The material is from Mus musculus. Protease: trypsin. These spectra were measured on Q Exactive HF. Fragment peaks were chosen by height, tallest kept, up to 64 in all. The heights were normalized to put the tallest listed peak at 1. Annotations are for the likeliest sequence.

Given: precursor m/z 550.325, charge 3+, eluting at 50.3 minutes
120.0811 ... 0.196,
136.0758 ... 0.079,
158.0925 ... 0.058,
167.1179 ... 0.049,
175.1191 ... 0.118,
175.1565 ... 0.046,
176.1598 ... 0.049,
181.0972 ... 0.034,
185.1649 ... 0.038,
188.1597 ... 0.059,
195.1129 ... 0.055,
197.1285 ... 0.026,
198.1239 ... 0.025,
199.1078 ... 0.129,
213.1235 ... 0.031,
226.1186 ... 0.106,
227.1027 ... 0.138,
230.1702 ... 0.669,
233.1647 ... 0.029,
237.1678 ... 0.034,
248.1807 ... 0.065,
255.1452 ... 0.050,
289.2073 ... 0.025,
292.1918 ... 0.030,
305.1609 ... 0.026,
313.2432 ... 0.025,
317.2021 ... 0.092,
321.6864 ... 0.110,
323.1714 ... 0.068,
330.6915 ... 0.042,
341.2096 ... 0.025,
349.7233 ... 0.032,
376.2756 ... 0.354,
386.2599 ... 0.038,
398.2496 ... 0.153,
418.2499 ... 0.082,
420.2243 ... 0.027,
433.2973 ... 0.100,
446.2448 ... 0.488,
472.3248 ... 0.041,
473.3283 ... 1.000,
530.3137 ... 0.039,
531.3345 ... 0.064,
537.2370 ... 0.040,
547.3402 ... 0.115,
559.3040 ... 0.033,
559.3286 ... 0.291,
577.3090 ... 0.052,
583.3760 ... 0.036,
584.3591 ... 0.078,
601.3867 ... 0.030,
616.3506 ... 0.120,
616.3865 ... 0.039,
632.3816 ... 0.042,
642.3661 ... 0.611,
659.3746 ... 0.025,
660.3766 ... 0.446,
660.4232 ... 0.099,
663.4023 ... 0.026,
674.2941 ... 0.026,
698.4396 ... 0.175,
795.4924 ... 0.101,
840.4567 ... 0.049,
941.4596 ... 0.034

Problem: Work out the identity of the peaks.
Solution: 167.12: int PP-CO, 181.10: int TP-H2O, 195.11: int PP, 198.12: int PQ-CO, 199.11: int TP, 226.12: int PQ, 230.17: cleaved tag, 237.17: y2++, 289.21: a1+, 317.20: b1+, 323.17: int PPQ, 341.21: y4-NH3++, 349.72: y4++, 376.28: y1+, 398.25: y5++, 418.25: a2+, 420.22: int PPPQ, 446.24: b2+, 473.33: y2+, 531.33: a3+, 559.33: b3+, 583.38: y3-H2O+, 584.36: y3-NH3+, 601.39: y3+, 632.38: a4+, 642.37: b4-H2O+, 660.38: b4+, 698.44: y4+, 795.49: y5+

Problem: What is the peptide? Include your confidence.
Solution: [+229.1629]-SEITPPPPQPK[+229.1629] (99%)